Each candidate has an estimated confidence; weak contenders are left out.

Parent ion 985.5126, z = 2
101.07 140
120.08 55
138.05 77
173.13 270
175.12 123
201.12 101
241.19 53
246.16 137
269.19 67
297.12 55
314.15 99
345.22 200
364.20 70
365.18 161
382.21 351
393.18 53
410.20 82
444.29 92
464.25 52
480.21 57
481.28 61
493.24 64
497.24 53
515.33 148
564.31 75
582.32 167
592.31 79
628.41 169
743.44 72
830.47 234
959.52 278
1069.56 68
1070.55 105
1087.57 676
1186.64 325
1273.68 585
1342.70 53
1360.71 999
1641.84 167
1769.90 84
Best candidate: TVQD[Dehydrated]ALSSVQESDIAVVAR (85%)
Formula: C83H140N24O31 | Error: -0.5 ppm | Bond coverage: 16 of 18 | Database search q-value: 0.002 | Source protein: Apolipoprotein C-III (Apoc3, P33622) | Measured neutral mass: 1969.011 Da
Identified fragments: y1 (175.12); y2 (246.16); y3 (345.22); y4 (444.29); y5 (515.33); y6 (628.41); y7 (743.44); y8 (830.47); y9 (959.52); y10 (1087.57); y11 (1186.64); y12 (1273.68); y13 (1360.71); y16 (1641.84); y17 (1769.90); b2 (201.12); b5 (497.24); y10-H2O (1069.56); y10-NH3 (1070.55); y13-H2O (1342.70); b5-NH3 (480.21); b6-H2O (592.31); a2 (173.13); internal QD[Dehydrated]A (297.12); internal QD[Dehydrated]AL (410.20); immonium Q (101.07)

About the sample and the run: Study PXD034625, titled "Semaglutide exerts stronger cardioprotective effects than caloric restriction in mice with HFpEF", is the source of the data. Sample origin: Mus musculus. Sample conditions: material: blood plasma. The digest was prepared with trypsin. Fragmentation was done with HCD.